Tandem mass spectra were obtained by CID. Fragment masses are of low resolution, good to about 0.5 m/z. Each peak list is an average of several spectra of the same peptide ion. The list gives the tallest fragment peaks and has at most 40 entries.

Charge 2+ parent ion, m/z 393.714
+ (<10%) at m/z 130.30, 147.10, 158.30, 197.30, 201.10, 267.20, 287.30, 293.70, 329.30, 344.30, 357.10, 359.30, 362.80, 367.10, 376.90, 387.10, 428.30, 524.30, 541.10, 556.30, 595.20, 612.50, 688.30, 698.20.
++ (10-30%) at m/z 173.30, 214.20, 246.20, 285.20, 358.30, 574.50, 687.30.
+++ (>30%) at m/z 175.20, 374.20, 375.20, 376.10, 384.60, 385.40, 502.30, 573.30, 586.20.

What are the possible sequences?
VNAQQAR
Chance of being right: 0.99

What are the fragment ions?
175.20 y1, 214.20 b2, 246.20 y2, 267.20 b3-H2O, 285.20 b3, 287.30 y5++, 344.30 y6++, 374.20 y3, 384.60 precursor-H2O++, 502.30 y4, 524.30 b5-NH3, 556.30 y5-NH3, 573.30 y5, 687.30 y6, 688.30 y6 iso1

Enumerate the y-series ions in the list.
y1, y2, y3, y4, y5 and y6.

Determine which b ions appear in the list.
b2 and b3.

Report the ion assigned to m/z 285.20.
m/z 285.20 = b3; the first 3 residues (VNA), charge 1+.

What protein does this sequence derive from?
DNA topoisomerase 1 (topA, P06612), residues 162 to 168.